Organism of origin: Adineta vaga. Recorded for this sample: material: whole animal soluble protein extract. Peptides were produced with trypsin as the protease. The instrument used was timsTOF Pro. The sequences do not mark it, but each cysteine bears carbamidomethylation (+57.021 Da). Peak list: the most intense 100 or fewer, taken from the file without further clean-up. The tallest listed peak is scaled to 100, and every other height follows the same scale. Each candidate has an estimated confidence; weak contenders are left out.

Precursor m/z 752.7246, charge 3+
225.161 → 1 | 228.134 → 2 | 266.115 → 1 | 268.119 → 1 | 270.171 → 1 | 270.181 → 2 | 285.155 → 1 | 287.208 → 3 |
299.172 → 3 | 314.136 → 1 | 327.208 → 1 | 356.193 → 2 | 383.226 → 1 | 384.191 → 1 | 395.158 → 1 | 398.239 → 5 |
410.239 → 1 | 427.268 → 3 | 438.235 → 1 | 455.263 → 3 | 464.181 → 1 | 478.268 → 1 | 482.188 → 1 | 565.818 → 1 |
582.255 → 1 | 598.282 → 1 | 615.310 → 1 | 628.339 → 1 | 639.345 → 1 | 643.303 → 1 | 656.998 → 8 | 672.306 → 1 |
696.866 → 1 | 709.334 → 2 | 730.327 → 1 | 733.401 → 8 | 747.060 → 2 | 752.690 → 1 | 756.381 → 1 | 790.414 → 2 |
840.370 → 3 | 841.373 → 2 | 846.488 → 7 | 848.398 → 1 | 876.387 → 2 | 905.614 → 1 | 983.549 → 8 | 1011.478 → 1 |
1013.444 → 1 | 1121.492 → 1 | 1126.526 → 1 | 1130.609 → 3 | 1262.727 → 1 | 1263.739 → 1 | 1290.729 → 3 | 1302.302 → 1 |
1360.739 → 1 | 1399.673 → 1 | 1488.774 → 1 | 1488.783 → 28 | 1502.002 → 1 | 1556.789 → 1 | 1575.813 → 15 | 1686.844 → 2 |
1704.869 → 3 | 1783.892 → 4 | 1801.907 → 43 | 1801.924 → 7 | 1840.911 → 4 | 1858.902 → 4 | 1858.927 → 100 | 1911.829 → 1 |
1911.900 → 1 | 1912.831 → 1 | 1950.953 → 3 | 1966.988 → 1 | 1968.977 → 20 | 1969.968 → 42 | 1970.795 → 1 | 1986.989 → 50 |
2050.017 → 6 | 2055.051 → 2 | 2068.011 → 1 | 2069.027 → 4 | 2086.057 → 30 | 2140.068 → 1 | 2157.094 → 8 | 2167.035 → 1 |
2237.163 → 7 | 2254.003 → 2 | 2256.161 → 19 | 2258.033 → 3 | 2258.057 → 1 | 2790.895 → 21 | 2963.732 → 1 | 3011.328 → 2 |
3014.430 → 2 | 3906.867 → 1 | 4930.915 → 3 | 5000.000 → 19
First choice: VAVQGPESPNFFHLSNLIMR
Estimated confidence: 0.99
Modified residues: none
Formula: C102H158N28O28S
Calculated monoisotopic mass: 2255.1521 Da
Error: -0.1 ppm
Backbone bonds with an ion: 13 of 19
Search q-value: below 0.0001
Measured neutral mass: 2255.152 Da
Residues whose order the peaks leave open: P9-N10, S15-R20
Ions assigned: y6+ (733.401), y7+ (846.488), y8+ (983.549), y9+ (1130.609), y9++ (565.818), y10++ (639.345), y12+ (1488.783), y13+ (1575.813), y14+ (1704.869), y15+ (1801.907), y16+ (1858.927), y17+ (1986.989), y18+ (2086.057), y19+ (2157.094), b3+ (270.181), b4+ (398.239), b5+ (455.263), y14-H2O+ (1686.844), y15-H2O+ (1783.892), y16-H2O+ (1840.911), y17-H2O+ (1968.977), y17-NH3+ (1969.968), y18-NH3+ (2069.027), y19-NH3+ (2140.068), b5-NH3+ (438.235), a5+ (427.268), precursor-NH3+++ (747.060), precursor+ (2256.161), internal-VQ (228.134), internal-VQG (285.155), internal-AVQ (299.172), internal-PES (314.136), internal-AVQG (356.193), internal-PNFFH (643.303), internal-PNFFHL (756.381)